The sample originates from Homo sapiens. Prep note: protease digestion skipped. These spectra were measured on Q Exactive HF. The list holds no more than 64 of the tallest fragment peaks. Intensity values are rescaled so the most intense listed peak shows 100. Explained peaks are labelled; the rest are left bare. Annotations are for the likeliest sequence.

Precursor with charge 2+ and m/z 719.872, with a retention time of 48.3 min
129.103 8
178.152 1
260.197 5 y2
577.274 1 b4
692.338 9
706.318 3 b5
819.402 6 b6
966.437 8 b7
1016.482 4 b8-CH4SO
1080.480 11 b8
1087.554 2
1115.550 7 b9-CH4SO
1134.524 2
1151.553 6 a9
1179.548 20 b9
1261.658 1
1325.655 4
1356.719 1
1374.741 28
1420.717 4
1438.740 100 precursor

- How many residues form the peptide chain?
  The peptide is 11 residues long.

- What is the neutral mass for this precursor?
  By the relation M = (m/z − 1.00728) × 2, M is 1437.729 Da.

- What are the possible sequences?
  REYQELM(ox)NVKL
ID confidence: 99%

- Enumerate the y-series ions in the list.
  y2.

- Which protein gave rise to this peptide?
  Keratin, type II cytoskeletal 8 (KRT8, P05787), residues 372 to 382.

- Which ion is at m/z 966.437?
  m/z 966.437, ion b7, the first 7 residues (REYQELM), charge 1+.